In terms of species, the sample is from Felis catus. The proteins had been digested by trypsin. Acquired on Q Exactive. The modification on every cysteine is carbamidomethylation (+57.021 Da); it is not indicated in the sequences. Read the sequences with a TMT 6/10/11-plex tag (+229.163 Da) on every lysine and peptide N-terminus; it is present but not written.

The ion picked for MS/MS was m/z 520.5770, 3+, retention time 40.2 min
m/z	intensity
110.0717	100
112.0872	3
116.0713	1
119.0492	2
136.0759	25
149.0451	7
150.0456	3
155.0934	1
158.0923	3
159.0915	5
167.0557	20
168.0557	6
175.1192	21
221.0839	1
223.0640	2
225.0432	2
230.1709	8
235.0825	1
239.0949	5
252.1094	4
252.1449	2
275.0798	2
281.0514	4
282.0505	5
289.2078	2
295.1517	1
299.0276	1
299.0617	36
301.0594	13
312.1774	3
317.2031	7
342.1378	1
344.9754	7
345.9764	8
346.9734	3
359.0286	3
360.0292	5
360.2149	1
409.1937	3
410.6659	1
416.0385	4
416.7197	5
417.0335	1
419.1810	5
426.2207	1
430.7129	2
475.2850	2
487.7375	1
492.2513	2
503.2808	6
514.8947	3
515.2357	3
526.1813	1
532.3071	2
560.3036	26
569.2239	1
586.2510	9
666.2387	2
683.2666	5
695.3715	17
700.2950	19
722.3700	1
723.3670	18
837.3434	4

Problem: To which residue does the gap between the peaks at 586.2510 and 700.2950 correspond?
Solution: The interval measures 114.0440 and matches asparagine (N), residue mass 114.0429.

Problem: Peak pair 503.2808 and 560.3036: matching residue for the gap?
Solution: The spacing of 57.0228 matches glycine (G), whose residue mass is 57.0215.

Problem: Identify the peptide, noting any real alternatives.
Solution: SWGYHNCNHR
Match probability: 99%

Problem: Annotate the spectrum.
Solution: y1 175.1192, y2 312.1774, y3 426.2207, y4 586.2510, y5 700.2950, y6++ 419.1810, b1 317.2031, b2 503.2808, b3 560.3036, b4 723.3670, b5++ 430.7129, b6++ 487.7375, y1-NH3 158.0923, y2-NH3 295.1517, y3-NH3 409.1937, y4-NH3 569.2239, y5-NH3 683.2666, y5-NH3++ 342.1378, y6-NH3++ 410.6659, a1 289.2078, a2 475.2850, a3 532.3071, a4 695.3715, p-NH3+++ 514.8947, internal-HN 252.1094, internal-NC 275.0798, internal-HNCN 526.1813, H immonium 110.0717, R-NH3 immonium 112.0872, Y immonium 136.0759, W immonium 159.0915, cleaved tag 230.1709

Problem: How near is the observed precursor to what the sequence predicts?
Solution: Error in ppm: +2.6 (calculated m/z 520.5756).

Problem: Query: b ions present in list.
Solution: b1, b2, b3, b4, b5 and b6.

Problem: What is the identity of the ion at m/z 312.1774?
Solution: The ion observed at m/z 312.1774 is y2. It represents the last 2 residues (HR), charge 1+.

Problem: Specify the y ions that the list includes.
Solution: y1, y2, y3, y4, y5 and y6.